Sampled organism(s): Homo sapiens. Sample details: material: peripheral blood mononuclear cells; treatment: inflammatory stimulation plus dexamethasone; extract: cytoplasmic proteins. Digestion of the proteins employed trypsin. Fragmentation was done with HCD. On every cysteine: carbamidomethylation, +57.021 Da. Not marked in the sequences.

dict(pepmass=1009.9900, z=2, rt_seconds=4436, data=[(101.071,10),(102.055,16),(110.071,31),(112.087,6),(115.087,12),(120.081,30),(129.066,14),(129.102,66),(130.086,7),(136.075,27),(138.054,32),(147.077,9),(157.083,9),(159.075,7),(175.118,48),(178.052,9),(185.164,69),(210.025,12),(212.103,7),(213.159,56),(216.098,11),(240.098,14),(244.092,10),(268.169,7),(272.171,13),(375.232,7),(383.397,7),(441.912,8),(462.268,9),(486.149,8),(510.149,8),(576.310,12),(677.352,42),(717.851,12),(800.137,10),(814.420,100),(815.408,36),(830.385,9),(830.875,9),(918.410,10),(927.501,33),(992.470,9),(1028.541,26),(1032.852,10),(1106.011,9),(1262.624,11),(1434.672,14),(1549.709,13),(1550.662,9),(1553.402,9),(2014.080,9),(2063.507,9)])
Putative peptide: VIEQN[+0.9840]GDSFTIHTNSSLR
Estimated confidence: confident, 98%
Not ruled out: none
Elemental formula: C85H135N25O32 | Monoisotopic mass: 2017.9705 Da | Error: -2.5 ppm | Intensity explained: 60% | Bonds covered: 12 of 17 | Source protein: Retinoid-binding protein 7 (RBP7, Q96R05) | Protein positions: 42-59 | Observed mass: 2017.965 Da | Residues the ladder does not order: V1-I2, E3-Q4, G6-D7, S8-F9, S16-L17
Peak annotations:
101.07 → immonium Q
102.06 → immonium E
110.07 → immonium H
112.09 → immonium R-NH3
120.08 → immonium F
175.12 → y1
185.16 → a2
213.16 → b2
216.10 → int. TN
244.09 → int. QN[+0.9840]
375.23 → y3
462.27 → y4
576.31 → y5
677.35 → y6
717.85 → y13^2+
814.42 → y7
830.39 → y15-H2O^2+
830.88 → y15-NH3^2+
927.50 → y8
1028.54 → y9
1262.62 → y11
1434.67 → y13
1549.71 → y14